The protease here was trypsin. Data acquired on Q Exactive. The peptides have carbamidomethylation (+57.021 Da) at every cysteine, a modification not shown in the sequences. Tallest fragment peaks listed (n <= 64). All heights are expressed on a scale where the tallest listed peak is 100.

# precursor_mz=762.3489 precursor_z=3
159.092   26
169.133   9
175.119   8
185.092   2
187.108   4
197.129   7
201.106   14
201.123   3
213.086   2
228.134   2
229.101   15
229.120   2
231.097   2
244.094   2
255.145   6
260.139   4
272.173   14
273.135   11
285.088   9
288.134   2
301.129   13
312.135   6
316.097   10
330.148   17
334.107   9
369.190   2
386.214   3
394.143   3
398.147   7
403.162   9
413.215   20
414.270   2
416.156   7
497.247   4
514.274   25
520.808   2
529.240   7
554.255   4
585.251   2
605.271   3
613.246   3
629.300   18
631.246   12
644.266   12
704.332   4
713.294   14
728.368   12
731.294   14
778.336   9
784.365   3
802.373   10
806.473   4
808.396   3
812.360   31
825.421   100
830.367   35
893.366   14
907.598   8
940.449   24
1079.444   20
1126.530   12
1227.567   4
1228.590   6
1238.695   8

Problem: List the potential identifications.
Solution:
#1 HYDLDSVPMTWDPVDQNPR - firm, 99%

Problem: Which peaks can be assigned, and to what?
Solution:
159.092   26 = W immonium
169.133   9 = VP-CO internal
175.119   8 = y1
185.092   2 = DP-CO internal
187.108   4 = SV internal
197.129   7 = VP internal
201.106   14 = PM-CO internal
201.123   3 = DL-CO internal
213.086   2 = DP internal
228.134   2 = n/a
229.101   15 = PM internal
229.120   2 = DL internal
231.097   2 = n/a
244.094   2 = DQ internal
255.145   6 = y2-NH3
260.139   4 = TW-CO internal
272.173   14 = y2
273.135   11 = a2
285.088   9 = n/a
288.134   2 = TW internal
301.129   13 = b2
312.135   6 = PMT-H2O internal
316.097   10 = n/a
330.148   17 = PMT internal
334.107   9 = n/a
369.190   2 = y3-NH3
386.214   3 = y3
394.143   3 = n/a
398.147   7 = b3-H2O
403.162   9 = TWD internal
413.215   20 = y7++
414.270   2 = n/a
416.156   7 = b3
497.247   4 = y4-NH3
514.274   25 = y4
520.808   2 = n/a
529.240   7 = b4
554.255   4 = PVDQN internal
585.251   2 = n/a
605.271   3 = n/a
613.246   3 = n/a
629.300   18 = y5
631.246   12 = n/a
644.266   12 = b5
704.332   4 = n/a
713.294   14 = b6-H2O
728.368   12 = y6
731.294   14 = b6
778.336   9 = n/a
784.365   3 = n/a
802.373   10 = a7
806.473   4 = n/a
808.396   3 = y7-NH3
812.360   31 = b7-H2O
825.421   100 = y7
830.367   35 = b7
893.366   14 = n/a
907.598   8 = n/a
940.449   24 = y8
1079.444   20 = n/a
1126.530   12 = y9
1227.567   4 = y10
1228.590   6 = n/a
1238.695   8 = n/a

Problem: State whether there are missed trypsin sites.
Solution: There are none.

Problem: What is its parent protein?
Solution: Putative helicase MOV-10 (Mov10, P23249), residues 358 to 376.